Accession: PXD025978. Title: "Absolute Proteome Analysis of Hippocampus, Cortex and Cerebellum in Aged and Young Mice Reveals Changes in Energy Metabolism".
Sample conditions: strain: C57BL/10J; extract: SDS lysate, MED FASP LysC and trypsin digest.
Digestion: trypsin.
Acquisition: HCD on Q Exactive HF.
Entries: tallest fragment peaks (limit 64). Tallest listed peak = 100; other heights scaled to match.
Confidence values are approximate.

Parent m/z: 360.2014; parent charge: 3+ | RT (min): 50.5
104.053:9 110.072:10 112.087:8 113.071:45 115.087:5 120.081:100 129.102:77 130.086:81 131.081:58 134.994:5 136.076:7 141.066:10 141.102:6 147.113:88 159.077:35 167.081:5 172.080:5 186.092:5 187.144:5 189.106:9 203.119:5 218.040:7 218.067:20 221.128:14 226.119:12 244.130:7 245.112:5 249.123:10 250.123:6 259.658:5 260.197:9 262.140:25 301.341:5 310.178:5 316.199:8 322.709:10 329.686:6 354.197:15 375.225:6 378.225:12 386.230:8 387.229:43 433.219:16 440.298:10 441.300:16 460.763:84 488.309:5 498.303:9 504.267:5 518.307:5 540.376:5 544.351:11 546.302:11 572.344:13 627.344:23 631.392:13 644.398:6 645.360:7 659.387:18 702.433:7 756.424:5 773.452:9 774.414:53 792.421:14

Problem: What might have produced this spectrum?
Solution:
- GTFERLLDK - secure

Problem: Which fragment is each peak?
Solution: 112.09 immonium R-NH3 | 120.08 immonium F | 129.10 y_1-H2O | 130.09 y_1-NH3 | 131.08 a_2 | 141.07 b_2-H2O | 147.11 y_1 | 159.08 b_2 | 221.13 int(TF-CO) | 244.13 y_2-H2O | 245.11 y_2-NH3 | 249.12 int(TF) | 262.14 y_2 | 322.71 y_5²⁺ | 354.20 p-H2O³⁺ | 375.23 y_3 | 378.23 y_6-H2O²⁺ | 387.23 y_6²⁺ | 433.22 int(FER) | 460.76 y_7²⁺ | 488.31 y_4 | 498.30 int(RLLD) | 546.30 int(FERL) | 756.42 y_6-NH3 | 773.45 y_6

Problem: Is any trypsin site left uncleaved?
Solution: 1 missed, following R5.

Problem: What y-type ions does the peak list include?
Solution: y1, y2, y3, y4, y5, y6 and y7.

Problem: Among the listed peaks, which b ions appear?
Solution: b2.

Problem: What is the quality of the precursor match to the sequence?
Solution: Calculation gives m/z 360.2012, hence an error of +0.5 ppm.